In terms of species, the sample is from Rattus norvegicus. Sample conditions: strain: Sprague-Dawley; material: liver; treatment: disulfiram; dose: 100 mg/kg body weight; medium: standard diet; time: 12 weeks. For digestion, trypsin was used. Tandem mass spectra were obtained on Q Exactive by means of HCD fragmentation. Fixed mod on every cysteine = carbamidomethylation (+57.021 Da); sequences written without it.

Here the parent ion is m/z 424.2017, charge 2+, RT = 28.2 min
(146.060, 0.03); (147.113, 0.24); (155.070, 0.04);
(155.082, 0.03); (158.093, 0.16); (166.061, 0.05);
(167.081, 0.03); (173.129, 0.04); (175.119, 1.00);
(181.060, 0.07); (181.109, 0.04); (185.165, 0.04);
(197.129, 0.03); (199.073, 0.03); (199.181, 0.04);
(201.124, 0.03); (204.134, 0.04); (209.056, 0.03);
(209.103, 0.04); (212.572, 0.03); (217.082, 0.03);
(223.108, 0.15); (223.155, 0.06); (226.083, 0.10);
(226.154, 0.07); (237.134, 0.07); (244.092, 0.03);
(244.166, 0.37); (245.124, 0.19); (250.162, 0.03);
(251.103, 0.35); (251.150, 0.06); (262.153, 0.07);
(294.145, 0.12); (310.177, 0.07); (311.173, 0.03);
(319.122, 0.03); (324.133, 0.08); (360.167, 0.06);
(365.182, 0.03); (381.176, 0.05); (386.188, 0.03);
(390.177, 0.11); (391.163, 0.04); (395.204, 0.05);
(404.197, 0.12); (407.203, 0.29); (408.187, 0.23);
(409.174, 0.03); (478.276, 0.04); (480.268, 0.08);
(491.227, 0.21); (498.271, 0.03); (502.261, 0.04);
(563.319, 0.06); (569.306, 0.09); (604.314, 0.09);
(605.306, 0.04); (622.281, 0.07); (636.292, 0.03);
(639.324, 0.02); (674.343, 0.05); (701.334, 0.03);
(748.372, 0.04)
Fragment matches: 147.113 y1 | 244.166 y2 | 404.197 y3 | 491.227 y4 | 604.314 y5 | 244.092 b2 | 226.154 y2-18 | 386.188 y3-18 | 294.145 y5-17^2+ | 701.334 y6-17 | 226.083 b2-18
Leading candidate: ENLSCPK - 98%
Mass error: -2.0 ppm | Share of listed intensity explained: 24% | Cleavages seen: 5 of 6 | Stretches of unproven order: E1-N2